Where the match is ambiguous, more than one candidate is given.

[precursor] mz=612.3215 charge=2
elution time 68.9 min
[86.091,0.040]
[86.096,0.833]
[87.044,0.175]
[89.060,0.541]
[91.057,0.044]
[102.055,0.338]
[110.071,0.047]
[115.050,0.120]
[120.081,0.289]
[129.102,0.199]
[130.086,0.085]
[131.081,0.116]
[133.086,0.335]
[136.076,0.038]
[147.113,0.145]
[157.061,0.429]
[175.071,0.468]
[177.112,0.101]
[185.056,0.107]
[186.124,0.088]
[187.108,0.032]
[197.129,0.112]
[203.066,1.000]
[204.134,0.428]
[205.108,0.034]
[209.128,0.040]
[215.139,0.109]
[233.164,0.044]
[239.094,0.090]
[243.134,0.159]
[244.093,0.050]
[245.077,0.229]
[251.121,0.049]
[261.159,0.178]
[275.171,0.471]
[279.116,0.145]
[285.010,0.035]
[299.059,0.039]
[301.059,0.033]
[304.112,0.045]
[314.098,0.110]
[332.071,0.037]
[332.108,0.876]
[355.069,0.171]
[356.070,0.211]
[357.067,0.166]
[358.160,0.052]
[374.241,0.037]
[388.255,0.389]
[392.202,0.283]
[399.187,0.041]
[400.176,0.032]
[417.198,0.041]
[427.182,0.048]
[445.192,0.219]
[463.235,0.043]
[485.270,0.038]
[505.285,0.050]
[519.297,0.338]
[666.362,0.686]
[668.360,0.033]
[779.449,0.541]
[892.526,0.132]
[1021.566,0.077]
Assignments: y1 +K (147.113) | y2 +G (204.134) | y3 +A (275.171) | y4 +L (388.255) | y5 +M (519.297) | y6 +F (666.362) | y7 +L (779.449) | y8 +L (892.526) | y9 +E (1021.566) | b2 +SD (203.066) | b3 +E (332.108) | b4 +L (445.192) | y1-H2O (129.102) | y1-NH3 (130.086) | y2-H2O (186.124) | y2-NH3 (187.108) | b2-H2O (185.056) | b3-H2O (314.098) | b4-H2O (427.182) | a2 (175.071) | a3 (304.112) | a4 (417.198) | internal EL-CO (215.139) | internal LF-CO (233.164) | internal EL (243.134) | internal DE (245.077) | internal FM-CO (251.121) | internal LF (261.159) | internal FM (279.116) | internal DEL (358.160) | internal LLF (374.241) | internal LFM (392.202) | internal FMLA (463.235) | internal LLFM (505.285) | immonium L/I (86.096) | immonium E (102.055) | immonium F (120.081)
Putative peptide: SDELLFMLAGK [near certain]
PTMs: none
Chemical formula: C55H90N12O17S
Calculated mass: 1222.6268 Da
Explained intensity: 75%
Neutral mass: 1222.628 Da

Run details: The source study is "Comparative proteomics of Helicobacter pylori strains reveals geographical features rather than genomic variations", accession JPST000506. Sample details: organism: Helicobacter pylori. For digestion, trypsin was used.